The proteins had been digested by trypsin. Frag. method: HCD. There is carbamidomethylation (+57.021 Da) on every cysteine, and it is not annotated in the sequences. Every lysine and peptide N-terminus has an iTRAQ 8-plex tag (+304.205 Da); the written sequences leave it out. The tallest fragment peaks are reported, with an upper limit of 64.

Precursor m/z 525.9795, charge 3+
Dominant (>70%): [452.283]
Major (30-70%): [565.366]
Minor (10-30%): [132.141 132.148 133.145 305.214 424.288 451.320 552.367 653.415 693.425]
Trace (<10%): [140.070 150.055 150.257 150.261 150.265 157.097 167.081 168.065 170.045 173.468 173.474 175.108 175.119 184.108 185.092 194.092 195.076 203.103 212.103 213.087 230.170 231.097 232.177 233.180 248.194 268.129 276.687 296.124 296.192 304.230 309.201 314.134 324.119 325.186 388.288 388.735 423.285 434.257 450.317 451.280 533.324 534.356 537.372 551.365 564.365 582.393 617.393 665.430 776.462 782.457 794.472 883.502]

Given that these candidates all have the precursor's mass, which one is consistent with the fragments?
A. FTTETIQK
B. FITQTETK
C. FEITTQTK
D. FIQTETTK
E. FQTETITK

Choice D, FIQTETTK.

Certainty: high, 99%
Fragment assignments: internal TT-CO (175.108) | internal TT-H2O (185.092) | internal TT (203.103) | internal TE-H2O (213.087) | internal TE (231.097) | y2++ (276.687) | intact tag (305.214) | a1 (424.288) | y1 (451.320) | b1 (452.283) | y2-H2O (534.356) | a2 (537.372) | y2 (552.367) | b2 (565.366) | y3 (653.415) | a3 (665.430) | b3 (693.425) | b4-H2O (776.462) | y4 (782.457) | b4 (794.472) | y5 (883.502)